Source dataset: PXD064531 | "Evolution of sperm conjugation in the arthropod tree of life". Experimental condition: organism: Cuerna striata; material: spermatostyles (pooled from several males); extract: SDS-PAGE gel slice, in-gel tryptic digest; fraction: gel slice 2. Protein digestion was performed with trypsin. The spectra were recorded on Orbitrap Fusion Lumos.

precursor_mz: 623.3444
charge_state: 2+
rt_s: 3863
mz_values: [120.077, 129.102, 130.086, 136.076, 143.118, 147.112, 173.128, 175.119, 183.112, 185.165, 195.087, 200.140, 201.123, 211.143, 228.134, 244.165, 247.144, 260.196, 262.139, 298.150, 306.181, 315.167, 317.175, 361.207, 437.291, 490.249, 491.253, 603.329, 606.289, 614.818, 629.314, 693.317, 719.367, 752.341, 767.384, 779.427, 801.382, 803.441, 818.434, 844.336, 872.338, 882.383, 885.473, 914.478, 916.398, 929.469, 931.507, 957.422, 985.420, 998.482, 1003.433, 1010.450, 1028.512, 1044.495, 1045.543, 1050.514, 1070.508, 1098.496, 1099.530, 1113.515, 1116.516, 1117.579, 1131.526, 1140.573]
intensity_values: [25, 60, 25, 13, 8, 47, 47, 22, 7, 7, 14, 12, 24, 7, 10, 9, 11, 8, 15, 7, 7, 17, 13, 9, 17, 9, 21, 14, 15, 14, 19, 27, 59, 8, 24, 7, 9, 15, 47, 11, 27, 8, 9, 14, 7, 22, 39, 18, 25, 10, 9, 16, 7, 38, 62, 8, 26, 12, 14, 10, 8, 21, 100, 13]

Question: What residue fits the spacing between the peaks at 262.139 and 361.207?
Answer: A gap of 99.068 fits valine (V), residue mass 99.068.

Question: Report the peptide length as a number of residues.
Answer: Number of residues: 10.

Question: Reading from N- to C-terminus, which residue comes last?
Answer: K (lysine).

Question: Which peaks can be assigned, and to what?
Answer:
147.112 y1 +K
262.139 y2 +D
361.207 y3 +V
490.249 y4 +E
603.329 y5 +L
803.441 y7 +TV
931.507 y8 +Q
1117.579 y9 +W
885.473 b7
129.102 y1-H2O
130.086 y1-NH3
914.478 y8-NH3
298.150 b2-NH3

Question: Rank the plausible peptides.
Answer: KWQTVLEVDK (confidence 99%)